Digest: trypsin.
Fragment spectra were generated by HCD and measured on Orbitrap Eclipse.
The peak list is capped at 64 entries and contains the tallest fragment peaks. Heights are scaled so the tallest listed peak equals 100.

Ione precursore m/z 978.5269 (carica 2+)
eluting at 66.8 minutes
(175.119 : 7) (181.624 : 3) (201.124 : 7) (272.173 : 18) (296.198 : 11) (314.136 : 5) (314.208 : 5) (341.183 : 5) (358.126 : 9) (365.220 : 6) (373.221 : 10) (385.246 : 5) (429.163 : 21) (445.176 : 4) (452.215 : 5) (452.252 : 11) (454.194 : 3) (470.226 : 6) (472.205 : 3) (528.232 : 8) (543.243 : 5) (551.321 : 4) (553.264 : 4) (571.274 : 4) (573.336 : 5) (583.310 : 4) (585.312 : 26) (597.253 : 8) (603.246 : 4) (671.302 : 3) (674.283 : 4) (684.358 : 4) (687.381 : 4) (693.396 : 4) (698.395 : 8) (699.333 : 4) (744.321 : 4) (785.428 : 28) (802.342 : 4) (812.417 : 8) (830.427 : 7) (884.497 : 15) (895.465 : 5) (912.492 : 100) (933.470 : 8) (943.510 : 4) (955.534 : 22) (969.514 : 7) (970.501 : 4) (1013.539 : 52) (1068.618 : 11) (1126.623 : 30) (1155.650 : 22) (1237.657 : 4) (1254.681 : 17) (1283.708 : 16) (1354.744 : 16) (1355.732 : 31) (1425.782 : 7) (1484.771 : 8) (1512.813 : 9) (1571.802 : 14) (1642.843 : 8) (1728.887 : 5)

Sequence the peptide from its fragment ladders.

Precursor m/z = 978.5269, charge = 2+, neutral mass = 1955.039 Da.

Series: y; read from: C-terminus; start: water plus a proton (19.018):
y1 175.119: +156.101 = R
y2 272.173: +97.054 = P
y3 373.221: +101.048 = T
y5 573.336: +200.115 = a gap that fits L/I + S, or T + V (order open)
y6 687.381: +114.045 = N
y8 912.492: +225.111 = a gap that fits P + Q (order open)
y9 1013.539: +101.047 = T
y10 1126.623: +113.084 = L/I
y11 1254.681: +128.058 = Q
y12 1355.732: +101.051 = T
y13 1484.771: +129.039 = E
y14 1571.802: +87.031 = S
y15 1642.843: +71.041 = A
From the last y ion to the whole peptide (MH+): 313.20 = a gap (residues unknown)

The b ladder begins at 1.007 (a proton) and is read from the N-terminus:
b2 201.124: +200.117 = a gap that fits L/I + S, or T + V (order open)
b3 314.208: +113.084 = L/I
b4 385.246: +71.038 = A
b ion 830.427: +445.181 = a gap (residues unknown)
b ion 943.510: +113.083 = L/I

Reading, N- to C-terminus: [200.117]LASETQLT[225.111]N[200.115]TPR (unresolved stretches are given as masses). Each L may be isoleucine.

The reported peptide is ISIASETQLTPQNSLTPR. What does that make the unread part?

- IS: calculated 200.116, observed 200.117
- PQ: calculated 225.111, observed 225.111
- SL: calculated 200.116, observed 200.115
Its calculated mass is 1955.032 Da, and the precursor gives 1955.039.

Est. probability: 0.99
Peak labels: 175.119 (y1), 272.173 (y2), 373.221 (y3), 573.336 (y5), 687.381 (y6), 912.492 (y8), 1013.539 (y9), 1126.623 (y10), 1254.681 (y11), 1355.732 (y12), 1484.771 (y13), 1571.802 (y14), 1642.843 (y15), 201.124 (b2), 314.208 (b3), 385.246 (b4), 830.427 (b8), 943.510 (b9), 895.465 (y8-17), 1237.657 (y11-17), 296.198 (b3-18), 583.310 (b6-18), 684.358 (b7-18), 812.417 (b8-18), 969.514 (precursor-18(2+))
Probable second peptide in the scan: MPSESAAQSLAVSLPNQAR/2 at m/z 979.00, with 445.176 (b4), 585.312 (y5), 603.246 (b6), 674.283 (b7), 698.395 (y6), 785.428 (y7), 802.342 (b8), 884.497 (y8), 955.534 (y9), 1068.618 (y10), 1155.650 (y11), 1283.708 (y12), 1354.744 (y13), 1425.782 (y14), 1512.813 (y15), 1728.887 (y17)